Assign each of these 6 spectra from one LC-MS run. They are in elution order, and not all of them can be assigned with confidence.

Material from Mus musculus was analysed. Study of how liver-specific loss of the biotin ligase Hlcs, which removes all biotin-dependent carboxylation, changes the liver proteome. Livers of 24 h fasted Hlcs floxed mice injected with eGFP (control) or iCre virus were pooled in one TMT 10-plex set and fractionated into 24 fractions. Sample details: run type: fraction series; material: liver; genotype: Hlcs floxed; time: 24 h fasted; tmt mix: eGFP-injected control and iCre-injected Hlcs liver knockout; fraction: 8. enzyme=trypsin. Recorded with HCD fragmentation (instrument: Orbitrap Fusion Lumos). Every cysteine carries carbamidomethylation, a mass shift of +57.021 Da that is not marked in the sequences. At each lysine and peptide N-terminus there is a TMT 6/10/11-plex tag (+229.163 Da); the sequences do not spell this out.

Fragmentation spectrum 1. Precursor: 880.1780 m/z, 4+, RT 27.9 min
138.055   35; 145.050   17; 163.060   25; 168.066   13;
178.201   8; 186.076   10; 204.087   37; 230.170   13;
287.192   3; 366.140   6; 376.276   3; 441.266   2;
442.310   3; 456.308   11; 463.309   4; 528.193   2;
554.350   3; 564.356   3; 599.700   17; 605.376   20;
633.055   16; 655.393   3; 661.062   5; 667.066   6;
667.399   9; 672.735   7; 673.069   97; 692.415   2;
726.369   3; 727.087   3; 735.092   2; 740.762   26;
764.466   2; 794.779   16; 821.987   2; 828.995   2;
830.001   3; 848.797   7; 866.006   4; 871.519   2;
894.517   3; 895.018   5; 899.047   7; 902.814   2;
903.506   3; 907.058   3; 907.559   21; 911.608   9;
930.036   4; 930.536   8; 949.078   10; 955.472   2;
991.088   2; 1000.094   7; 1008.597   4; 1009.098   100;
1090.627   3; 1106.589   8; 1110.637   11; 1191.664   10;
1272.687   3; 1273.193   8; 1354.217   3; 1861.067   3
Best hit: GPGIKPN[+1702.5813]QTSK with an M+1 precursor
Conf.: 0.90
Elemental formula: C136[13C]12H249N20[15N]3O72
Protein: N-acetylglucosamine-6-sulfatase (Gns, Q8BFR4)
Identified fragments:
HexNAc fragment oxonium: 138.055
HexNAc-2H2O oxonium: 168.066
HexNAc-H2O oxonium: 186.076
HexNAc oxonium: 204.087
whole tag: 230.170
b1: 287.192
HexHexNAc oxonium: 366.140
y1: 376.276
b3: 441.266
b5^2+: 456.308
y2: 463.309
Hex2HexNAc oxonium: 528.193
b4: 554.350
y3: 564.356
Y0^3+: 605.376
b9-H2O^2+: 667.399
Y1^3+: 673.069
y4: 692.415
Y2^3+: 740.762
y10^2+: 764.466
Y3^3+: 794.779
Y4^3+: 848.797
Y5^3+: 902.814
y6: 903.506
Y0^2+: 907.559
b5: 911.608
Y1^2+: 1009.098
Y2^2+: 1110.637
Y3^2+: 1191.664
Y4^2+: 1272.687
Y4^2+ iso1: 1273.193

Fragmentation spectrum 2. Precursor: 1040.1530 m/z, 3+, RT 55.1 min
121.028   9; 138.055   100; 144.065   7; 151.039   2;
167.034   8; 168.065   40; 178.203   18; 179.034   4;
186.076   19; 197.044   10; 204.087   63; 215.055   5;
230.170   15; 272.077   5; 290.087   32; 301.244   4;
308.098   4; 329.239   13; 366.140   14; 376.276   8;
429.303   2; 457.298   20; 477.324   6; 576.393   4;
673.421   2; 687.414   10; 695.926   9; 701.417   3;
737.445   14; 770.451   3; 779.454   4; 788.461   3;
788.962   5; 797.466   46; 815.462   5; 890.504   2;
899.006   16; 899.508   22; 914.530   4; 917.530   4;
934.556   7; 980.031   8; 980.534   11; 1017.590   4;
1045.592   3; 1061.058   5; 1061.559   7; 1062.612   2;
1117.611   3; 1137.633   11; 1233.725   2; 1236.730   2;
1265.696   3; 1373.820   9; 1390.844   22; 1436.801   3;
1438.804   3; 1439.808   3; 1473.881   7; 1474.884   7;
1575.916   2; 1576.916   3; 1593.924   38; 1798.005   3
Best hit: VQPFN[+1726.5926]VTK with an M+1 precursor
Conf.: 0.90
Elemental formula: C124[13C]8H215N17[15N]2O65
Protein: Lysosome-associated membrane glycoprotein 2 (Lamp2, P17047)
Identified fragments:
HexNAc fragment oxonium: 138.055
HexNAc fragment oxonium: 144.065
HexNAc-2H2O oxonium: 168.065
HexNAc-H2O oxonium: 186.076
HexNAc oxonium: 204.087
whole tag: 230.170
NeuGc-H2O oxonium: 290.087
a1: 301.244
NeuGc oxonium: 308.098
b1: 329.239
HexHexNAc oxonium: 366.140
y1: 376.276
a2: 429.303
b2: 457.298
y2: 477.324
y3: 576.393
a4: 673.421
Y0^2+: 695.926
b4: 701.417
b5: 815.462
Y2^2+: 899.006
Y2^2+ iso1: 899.508
b6: 914.530
y6-NH3: 917.530
y6: 934.556
Y3^2+: 980.031
Y3^2+ iso1: 980.534
y7-NH3: 1045.592
Y4^2+: 1061.058
Y4^2+ iso1: 1061.559
y7: 1062.612
Y0: 1390.844
Y1: 1593.924

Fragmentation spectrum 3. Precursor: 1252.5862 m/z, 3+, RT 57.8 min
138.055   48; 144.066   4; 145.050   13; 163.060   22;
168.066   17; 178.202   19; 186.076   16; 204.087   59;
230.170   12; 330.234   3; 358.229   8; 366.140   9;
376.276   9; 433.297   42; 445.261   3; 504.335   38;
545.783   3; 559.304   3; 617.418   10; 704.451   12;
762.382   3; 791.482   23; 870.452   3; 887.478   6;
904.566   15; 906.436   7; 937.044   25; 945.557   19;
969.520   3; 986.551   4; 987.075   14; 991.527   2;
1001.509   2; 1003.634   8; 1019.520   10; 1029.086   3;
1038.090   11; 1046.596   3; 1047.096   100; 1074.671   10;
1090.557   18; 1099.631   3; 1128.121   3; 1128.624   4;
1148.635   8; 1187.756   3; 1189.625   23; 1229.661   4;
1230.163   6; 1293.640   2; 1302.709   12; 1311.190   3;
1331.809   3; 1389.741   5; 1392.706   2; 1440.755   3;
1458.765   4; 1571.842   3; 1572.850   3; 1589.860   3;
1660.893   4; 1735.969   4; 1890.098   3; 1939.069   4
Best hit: QSN[+1864.6342]GSIAVISSLAGK with an M+1 precursor
Conf.: 0.90
Elemental formula: C146[13C]8H262N22[15N]2O81
Protein: 11-beta-hydroxysteroid dehydrogenase 1 (Hsd11b1, P50172)
Identified fragments:
HexNAc fragment oxonium: 138.055
HexNAc fragment oxonium: 144.066
HexNAc-2H2O oxonium: 168.066
HexNAc-H2O oxonium: 186.076
HexNAc oxonium: 204.087
whole tag: 230.170
a1: 330.234
b1: 358.229
HexHexNAc oxonium: 366.140
y1: 376.276
y2: 433.297
b2: 445.261
y3: 504.335
b3: 559.304
y4: 617.418
y5: 704.451
y6: 791.482
b7-NH3: 870.452
b7: 887.478
y7: 904.566
Y0^2+: 945.557
b8-NH3: 969.520
b8: 986.551
y8: 1003.634
Y1^2+: 1047.096
y9: 1074.671
b9: 1099.631
Y2^2+: 1148.635
y10: 1187.756
Y3^2+: 1229.661
Y3^2+ iso1: 1230.163
y12: 1331.809
Y0: 1890.098

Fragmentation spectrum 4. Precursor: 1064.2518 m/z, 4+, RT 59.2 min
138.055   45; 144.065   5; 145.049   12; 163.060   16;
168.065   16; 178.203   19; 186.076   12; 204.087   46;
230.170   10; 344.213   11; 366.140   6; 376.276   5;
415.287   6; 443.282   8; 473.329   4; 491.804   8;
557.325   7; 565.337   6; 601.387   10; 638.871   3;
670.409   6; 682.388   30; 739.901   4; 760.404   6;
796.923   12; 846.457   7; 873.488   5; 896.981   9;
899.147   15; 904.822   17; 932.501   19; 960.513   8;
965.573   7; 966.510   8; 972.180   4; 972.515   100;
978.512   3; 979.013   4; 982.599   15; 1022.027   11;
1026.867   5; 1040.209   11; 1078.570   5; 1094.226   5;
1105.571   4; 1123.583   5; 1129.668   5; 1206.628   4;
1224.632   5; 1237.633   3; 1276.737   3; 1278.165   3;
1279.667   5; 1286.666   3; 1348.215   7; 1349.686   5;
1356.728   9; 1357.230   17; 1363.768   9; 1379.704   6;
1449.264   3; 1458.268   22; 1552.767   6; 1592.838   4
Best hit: no reliable match

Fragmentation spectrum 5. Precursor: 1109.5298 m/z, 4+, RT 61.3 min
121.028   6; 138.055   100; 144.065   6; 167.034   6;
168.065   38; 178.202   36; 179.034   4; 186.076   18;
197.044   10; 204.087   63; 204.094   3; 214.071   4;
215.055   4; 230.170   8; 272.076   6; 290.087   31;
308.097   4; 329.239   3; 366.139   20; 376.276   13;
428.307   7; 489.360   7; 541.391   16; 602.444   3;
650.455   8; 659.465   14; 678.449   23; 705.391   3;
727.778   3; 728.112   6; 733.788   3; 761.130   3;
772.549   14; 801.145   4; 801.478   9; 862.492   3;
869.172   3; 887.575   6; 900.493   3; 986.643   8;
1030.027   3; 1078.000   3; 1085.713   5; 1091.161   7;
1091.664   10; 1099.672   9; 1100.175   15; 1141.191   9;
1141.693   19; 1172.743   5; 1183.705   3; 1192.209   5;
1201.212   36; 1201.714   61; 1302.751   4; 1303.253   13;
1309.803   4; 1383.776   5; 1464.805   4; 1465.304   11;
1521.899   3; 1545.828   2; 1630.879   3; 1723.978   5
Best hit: VVLHPN[+2236.7623]HSVVDIGLIK
Conf.: 0.90
Elemental formula: C180[13C]8H310N30[15N]2O88
Precursor error: -1.7 ppm
Protein: Haptoglobin (Hp, Q61646)
Identified fragments:
HexNAc fragment oxonium: 138.055
HexNAc fragment oxonium: 144.065
HexNAc-2H2O oxonium: 168.065
HexNAc-H2O oxonium: 186.076
HexNAc oxonium: 204.087
whole tag: 230.170
NeuGc-H2O oxonium: 290.087
NeuGc oxonium: 308.097
b1: 329.239
HexHexNAc oxonium: 366.139
y1: 376.276
b2: 428.307
y2: 489.360
b3: 541.391
y3: 602.444
a4: 650.455
y4: 659.465
b4: 678.449
b11-NH3^2+: 705.391
y5: 772.549
Y1^3+: 801.145
Y1^3+ iso1: 801.478
y6: 887.575
y7: 986.643
y8: 1085.713
Y0^2+: 1099.672
Y0^2+ iso1: 1100.175
y9: 1172.743
Y1^2+: 1201.212
Y1^2+ iso1: 1201.714
Y2^2+: 1302.751
Y2^2+ iso1: 1303.253
y10: 1309.803
Y3^2+: 1383.776
Y4^2+: 1464.805
Y4^2+ iso1: 1465.304
Y5^2+: 1545.828

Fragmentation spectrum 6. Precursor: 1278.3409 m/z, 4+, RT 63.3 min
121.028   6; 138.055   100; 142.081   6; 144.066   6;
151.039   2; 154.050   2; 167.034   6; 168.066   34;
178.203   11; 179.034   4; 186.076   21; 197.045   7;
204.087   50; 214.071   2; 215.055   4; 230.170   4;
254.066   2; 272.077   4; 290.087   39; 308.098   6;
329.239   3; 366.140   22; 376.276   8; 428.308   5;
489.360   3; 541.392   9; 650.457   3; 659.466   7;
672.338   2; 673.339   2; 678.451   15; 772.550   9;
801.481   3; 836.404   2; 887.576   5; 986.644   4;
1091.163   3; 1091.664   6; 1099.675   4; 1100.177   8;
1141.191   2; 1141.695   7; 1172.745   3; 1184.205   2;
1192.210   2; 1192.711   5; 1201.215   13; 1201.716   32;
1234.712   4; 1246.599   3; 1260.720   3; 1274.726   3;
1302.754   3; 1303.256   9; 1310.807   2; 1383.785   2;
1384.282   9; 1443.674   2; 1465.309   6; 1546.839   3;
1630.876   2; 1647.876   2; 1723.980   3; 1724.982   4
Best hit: VVLHPNHSVVDIGLIK with an N-glycan of about 2910 Da, composition not settled, taking the precursor as the M+2 isotope peak
Conf.: 0.90
Identified fragments:
HexNAc fragment oxonium: 138.055
HexNAc fragment oxonium: 144.066
HexNAc-2H2O oxonium: 168.066
HexNAc-H2O oxonium: 186.076
HexNAc oxonium: 204.087
whole tag: 230.170
NeuGc-H2O oxonium: 290.087
NeuGc oxonium: 308.098
b1: 329.239
HexHexNAc oxonium: 366.140
y1: 376.276
b2: 428.308
y2: 489.360
b3: 541.392
a4: 650.457
y4: 659.466
b4: 678.451
y5: 772.550
y6: 887.576
y7: 986.644
Y0^2+: 1099.675
Y0^2+ iso1: 1100.177
y9: 1172.745
Y1^2+: 1201.215
Y1^2+ iso1: 1201.716
Y2^2+: 1302.754
Y2^2+ iso1: 1303.256
Y3^2+: 1383.785